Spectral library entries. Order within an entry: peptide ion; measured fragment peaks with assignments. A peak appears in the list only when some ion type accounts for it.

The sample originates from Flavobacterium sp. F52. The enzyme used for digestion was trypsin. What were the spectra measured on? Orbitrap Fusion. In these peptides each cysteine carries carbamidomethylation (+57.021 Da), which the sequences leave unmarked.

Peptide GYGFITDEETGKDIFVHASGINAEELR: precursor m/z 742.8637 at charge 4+
  221.093   45 <b2>
  278.114   161 <b3>
  397.187   141 <a4>
  425.179   165 <b4>
  510.272   64 <a5>
  538.261   57 <b5>
  598.802   269 <y11²⁺>
  617.321   88 <y5>
  721.867   60 <y13²⁺>
  731.369   154 <y6>
  738.355   191 <precursor-H2O⁴⁺>
  738.608   321 <precursor-NH3⁴⁺>
  738.862   364 <precursor-NH3⁴⁺ iso1>
  739.033   68 <y20³⁺>
  777.382   196 <y21³⁺>
  778.407   79 <y14²⁺>
  778.906   89 <y14²⁺ iso1>
  811.061   678 <y22³⁺>
  835.930   48 <y15²⁺>
  848.754   608 <y23³⁺>
  897.778   236 <y24³⁺>
  901.470   74 <y8>
  916.784   999 <y25³⁺>
  928.489   54 <y17²⁺>
  979.005   70 <y18²⁺>
  988.500   361 <y9>
  1043.531   46 <y19²⁺>
  1059.541   137 <y10>
  1108.050   54 <y20²⁺>
  1196.599   68 <y11>
  1216.086   99 <y22²⁺>
Confidence in the match: 99%

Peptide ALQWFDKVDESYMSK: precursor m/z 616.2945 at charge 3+
  234.146   29 <y2>
  313.189   85 <b3>
  421.177   30 <y7-H2O²⁺>
  528.250   66 <y4>
  543.278   34 <b9-H2O²⁺>
  554.917   155 <y13³⁺>
  555.253   239 <y13³⁺ iso1>
  601.270   253 <y10²⁺>
  610.619   54 <precursor-NH3³⁺>
  666.306   40 <y11-NH3²⁺>
  674.806   360 <y11²⁺>
  744.324   134 <y6>
  759.334   50 <y12-NH3²⁺>
  767.846   999 <y12²⁺>
  822.874   163 <y13-H2O²⁺>
  823.363   491 <y13-NH3²⁺>
  831.875   602 <y13²⁺>
  859.346   231 <y7>
  888.415   60 <y14²⁺>
  888.922   120 <y14²⁺ iso1>
  958.411   84 <y8>
Confidence in the match: 99%

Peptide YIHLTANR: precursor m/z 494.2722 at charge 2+
  249.161   70 <a2>
  251.150   35 <int IH>
  272.138   15 <y2-NH3>
  347.192   72 <y6-H2O²⁺>
  352.197   36 <int HLT>
  356.199   503 <y6²⁺>
  360.199   97 <y3>
  396.204   41 <b3-H2O>
  403.733   16 <y7-H2O²⁺>
  412.740   71 <y7²⁺>
  414.211   231 <b3>
  423.232   22 <int HLTA>
  443.235   27 <y4-H2O>
  444.220   60 <y4-NH3>
  461.245   650 <y4>
  485.272   18 <precursor-H2O²⁺>
  499.304   22 <a4>
  509.282   14 <b4-H2O>
  527.295   32 <b4>
  556.318   35 <y5-H2O>
  557.301   44 <y5-NH3>
  574.328   999 <y5>
  693.380   22 <y6-H2O>
  694.362   112 <y6-NH3>
  711.387   818 <y6>
  824.473   68 <y7>
Confidence in the match: 99%

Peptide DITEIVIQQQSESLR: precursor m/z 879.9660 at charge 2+
  243.134   80 <int EI>
  344.178   150 <int ITE>
  431.210   88 <a4>
  441.199   361 <b4-H2O>
  459.209   999 <b4>
  544.294   109 <a5>
  572.292   736 <b5>
  591.306   98 <y5>
  671.360   617 <b6>
  719.368   255 <y6>
  784.443   146 <b7>
  830.397   75 <y7-NH3>
  847.424   332 <y7>
  958.463   142 <y8-NH3>
  975.486   574 <y8>
  1088.568   558 <y9>
  1187.644   249 <y10>
Confidence in the match: 99%

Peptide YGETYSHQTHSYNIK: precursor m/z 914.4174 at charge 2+
  350.136   117 <b3>
  596.241   73 <b5-H2O>
  606.327   84 <y5-H2O>
  624.333   145 <y5>
  683.255   126 <b6-H2O>
  689.339   117 <y11²⁺>
  739.856   212 <y12²⁺>
  761.386   226 <y6>
  776.317   82 <b13-NH3²⁺>
  784.820   999 <b13²⁺>
  804.377   119 <y13²⁺>
  838.338   107 <b7>
  841.365   616 <b14²⁺>
  862.444   98 <y7>
  905.414   274 <precursor-H2O²⁺>
  905.904   597 <precursor-NH3²⁺>
  966.388   94 <b8>
  1204.491   128 <b10>
Confidence in the match: 99%

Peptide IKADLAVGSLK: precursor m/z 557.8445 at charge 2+
  242.186   31 <b2>
  300.155   46 <int ADL>
  313.228   42 <b3>
  371.192   80 <int ADLA>
  399.223   29 <int DLAV>
  404.249   61 <y4>
  428.249   73 <b4>
  492.302   51 <y10-H2O²⁺>
  501.301   679 <y10²⁺>
  549.334   158 <precursor-NH3²⁺>
  574.358   140 <y6>
  687.438   201 <y7>
  711.442   30 <b7>
  768.447   33 <b8>
  802.462   292 <y8>
  855.487   39 <b9>
  873.501   999 <y9>
  1001.592   65 <y10>
Confidence in the match: 99%